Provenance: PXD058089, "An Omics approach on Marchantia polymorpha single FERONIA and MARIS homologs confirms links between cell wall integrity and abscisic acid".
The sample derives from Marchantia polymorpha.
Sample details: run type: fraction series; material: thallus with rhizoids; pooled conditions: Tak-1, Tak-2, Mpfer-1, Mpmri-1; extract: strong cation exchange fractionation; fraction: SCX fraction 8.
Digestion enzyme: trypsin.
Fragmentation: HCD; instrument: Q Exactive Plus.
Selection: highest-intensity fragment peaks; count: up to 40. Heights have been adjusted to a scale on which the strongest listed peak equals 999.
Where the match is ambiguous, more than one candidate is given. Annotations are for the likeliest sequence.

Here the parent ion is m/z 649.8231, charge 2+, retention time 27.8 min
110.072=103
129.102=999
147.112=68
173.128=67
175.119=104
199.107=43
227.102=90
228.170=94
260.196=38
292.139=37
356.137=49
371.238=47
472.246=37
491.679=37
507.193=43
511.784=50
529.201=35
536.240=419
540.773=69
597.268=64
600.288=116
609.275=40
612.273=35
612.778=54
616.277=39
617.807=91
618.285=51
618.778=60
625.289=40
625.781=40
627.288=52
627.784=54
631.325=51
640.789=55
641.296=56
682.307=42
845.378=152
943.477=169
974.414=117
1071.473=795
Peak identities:
y1 +R	175.119
y6	845.378
y7 +E	974.414
y8 +P	1071.473
y8^2	536.240
y9^2 +K	600.288
b2 +VK	228.170
Best hit: VKPEYQEYSR (0.99)
Monoisotopic mass: 1297.6303 Da | Explained intensity: 39% | Bonds covered: 5 of 9 | From protein: Plastid division regulator MinE (AXG93_786s1110, A0A176WJI5) | Protein positions: 207-216 | Precursor neutral mass: 1297.632 Da